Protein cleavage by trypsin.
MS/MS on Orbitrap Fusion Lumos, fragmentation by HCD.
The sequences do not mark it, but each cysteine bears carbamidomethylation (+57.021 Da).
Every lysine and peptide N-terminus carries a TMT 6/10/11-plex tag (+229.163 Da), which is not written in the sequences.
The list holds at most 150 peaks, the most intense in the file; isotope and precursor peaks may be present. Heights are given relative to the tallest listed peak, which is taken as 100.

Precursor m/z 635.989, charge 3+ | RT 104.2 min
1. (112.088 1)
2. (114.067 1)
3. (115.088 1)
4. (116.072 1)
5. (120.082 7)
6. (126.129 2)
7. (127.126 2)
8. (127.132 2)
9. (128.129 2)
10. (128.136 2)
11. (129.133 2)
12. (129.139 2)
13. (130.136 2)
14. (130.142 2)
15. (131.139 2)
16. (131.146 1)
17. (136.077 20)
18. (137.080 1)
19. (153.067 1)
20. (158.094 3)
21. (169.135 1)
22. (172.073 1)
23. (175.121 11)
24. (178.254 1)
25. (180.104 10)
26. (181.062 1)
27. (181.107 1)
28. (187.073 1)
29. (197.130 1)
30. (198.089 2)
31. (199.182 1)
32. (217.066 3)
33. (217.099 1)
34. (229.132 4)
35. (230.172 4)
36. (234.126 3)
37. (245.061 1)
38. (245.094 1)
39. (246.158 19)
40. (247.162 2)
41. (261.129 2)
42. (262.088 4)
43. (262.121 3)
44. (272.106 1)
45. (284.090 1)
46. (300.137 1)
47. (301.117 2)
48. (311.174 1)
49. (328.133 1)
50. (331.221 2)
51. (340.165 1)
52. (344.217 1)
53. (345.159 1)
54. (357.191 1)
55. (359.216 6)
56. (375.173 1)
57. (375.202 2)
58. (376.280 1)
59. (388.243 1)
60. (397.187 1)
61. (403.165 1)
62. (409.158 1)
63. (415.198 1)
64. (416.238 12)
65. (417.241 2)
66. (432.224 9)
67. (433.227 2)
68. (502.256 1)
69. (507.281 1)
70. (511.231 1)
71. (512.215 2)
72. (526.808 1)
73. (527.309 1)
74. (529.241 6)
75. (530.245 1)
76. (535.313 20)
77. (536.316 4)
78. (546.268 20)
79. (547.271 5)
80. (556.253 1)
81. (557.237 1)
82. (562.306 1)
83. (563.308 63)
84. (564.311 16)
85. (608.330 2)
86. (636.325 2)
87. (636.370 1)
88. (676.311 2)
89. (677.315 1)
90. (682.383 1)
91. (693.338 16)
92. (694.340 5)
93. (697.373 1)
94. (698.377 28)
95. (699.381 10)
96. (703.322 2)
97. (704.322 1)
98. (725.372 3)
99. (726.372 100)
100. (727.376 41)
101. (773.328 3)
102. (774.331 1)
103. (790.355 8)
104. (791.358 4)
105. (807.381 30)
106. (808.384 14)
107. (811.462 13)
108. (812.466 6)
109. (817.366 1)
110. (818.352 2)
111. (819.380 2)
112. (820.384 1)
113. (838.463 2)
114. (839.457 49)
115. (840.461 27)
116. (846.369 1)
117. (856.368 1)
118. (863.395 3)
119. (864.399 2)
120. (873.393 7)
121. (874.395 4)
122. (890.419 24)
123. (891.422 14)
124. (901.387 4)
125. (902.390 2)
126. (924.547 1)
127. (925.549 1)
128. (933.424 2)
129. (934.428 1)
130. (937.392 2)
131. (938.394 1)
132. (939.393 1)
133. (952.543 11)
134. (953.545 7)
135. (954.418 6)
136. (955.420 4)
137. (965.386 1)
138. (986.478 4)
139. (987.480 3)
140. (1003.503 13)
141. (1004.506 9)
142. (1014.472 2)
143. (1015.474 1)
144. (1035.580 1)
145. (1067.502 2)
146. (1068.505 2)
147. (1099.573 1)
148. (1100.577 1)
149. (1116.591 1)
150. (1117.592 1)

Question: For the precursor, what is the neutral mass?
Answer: With 1.00728 as the proton mass, (m/z − 1.00728) × 3 = 1904.945 Da.

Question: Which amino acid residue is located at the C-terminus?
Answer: Arginine [R].

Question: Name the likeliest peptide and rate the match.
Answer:
1. EGFYILM(ox)NFNGEAR, 99%

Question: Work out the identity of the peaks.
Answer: 726.37 b4 | 563.31 b3 | 839.46 b5 | 727.38 b4 isotope | 807.38 y7 | 698.38 a4 | 840.46 b5 isotope | 890.42 y8-CH4SO | 535.31 a3 | 546.27 y5 | 136.08 imm. Y | 246.16 y2 | 564.31 b3 isotope | 693.34 y6 | 808.38 y7 isotope | 891.42 y8-CH4SO isotope | 811.46 a5 | 1003.50 y9-CH4SO | 416.24 b2 | 952.54 b6 | 175.12 y1 | 699.38 a4 isotope | 432.22 y4 | 1004.51 y9-CH4SO isotope | 790.36 y7-NH3 | 953.55 b6 isotope | 120.08 imm. F | 529.24 y5-NH3 | 812.47 a5 isotope | 359.22 b1 | 954.42 y8 | 694.34 y6 isotope | 547.27 y5 isotope | 230.17 cleaved tag | 536.32 a3 isotope | 229.13 y2-NH3 | 955.42 y8 isotope | 262.09 int M(ox)N | 791.36 y7-NH3 isotope | 158.09 y1-NH3 | 262.12 int NF | 234.13 int NF-CO | 128.14 reporter | 126.13 reporter | 1067.50 y9 | 261.13 int LM(ox) | 301.12 int NGE | 131.14 reporter | 128.13 reporter | 129.14 reporter | 130.14 reporter | 937.39 y8-NH3 | 127.13 reporter | 331.22 a1 | 129.13 reporter | 127.13 reporter | 433.23 y4 isotope | 1068.51 y9 isotope | 417.24 b2 isotope | 375.20 y3 | 130.14 reporter | 676.31 y6-NH3 | 247.16 y2 isotope | 924.55 a6 | 131.15 reporter | 137.08 imm. Y isotope | 530.25 y5-NH3 isotope | 415.20 y4-NH3 | 172.07 int NG | 375.17 int LM(ox)N | 938.39 y8-NH3 isotope | 1100.58 b7 isotope | 1099.57 b7 | 187.07 int GE | 925.55 a6 isotope | 1116.59 y10-CH4SO | 677.32 y6-NH3 isotope | 1117.59 y10-CH4SO isotope | 939.39 y8-NH3 2nd isotope | 388.24 a2 | 1035.58 b7-CH4SO | 409.16 int M(ox)NF | 112.09 imm. R-NH3 | 357.19 y3-H2O

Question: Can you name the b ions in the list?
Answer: b1, b2, b3, b4, b5, b6 and b7.